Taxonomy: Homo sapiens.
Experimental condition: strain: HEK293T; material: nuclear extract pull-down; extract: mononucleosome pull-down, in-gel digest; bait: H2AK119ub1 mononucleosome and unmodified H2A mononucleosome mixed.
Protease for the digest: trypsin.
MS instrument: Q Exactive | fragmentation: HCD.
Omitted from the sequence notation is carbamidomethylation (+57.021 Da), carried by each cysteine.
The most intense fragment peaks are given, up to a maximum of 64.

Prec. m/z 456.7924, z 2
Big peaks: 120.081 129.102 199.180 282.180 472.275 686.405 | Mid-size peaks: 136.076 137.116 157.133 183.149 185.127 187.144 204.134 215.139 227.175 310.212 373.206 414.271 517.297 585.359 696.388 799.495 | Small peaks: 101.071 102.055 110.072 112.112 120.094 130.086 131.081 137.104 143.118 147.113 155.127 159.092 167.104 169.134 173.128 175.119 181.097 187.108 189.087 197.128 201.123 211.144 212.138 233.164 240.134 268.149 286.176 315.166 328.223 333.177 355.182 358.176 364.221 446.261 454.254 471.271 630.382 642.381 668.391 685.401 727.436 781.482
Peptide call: LLTLVSTR[+10.0083]
Probability correct: 99%
Formula: C34[13C]6H75N7[15N]4O12
Share of listed intensity explained: 49%
Cleavages seen: 7 of 7
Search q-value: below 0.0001
Protein: Bromodomain adjacent to zinc finger domain protein 1A (BAZ1A, Q9NRL2)
Location: 624-631
Precursor neutral mass: 911.570 Da
Order not fixed by the main ion series: none
Assignments:
686.405,y6
199.180,a2
472.275,y4
185.127,y1
187.144,int(LT-CO)
585.359,y5
227.175,b2
373.206,y3
215.139,int(LT)
310.212,b3-H2O
799.495,y7
197.128,int(LT-H2O)
328.223,b3
668.391,y6-H2O
781.482,y7-H2O
187.108,int(VS)
286.176,y2
189.087,int(ST)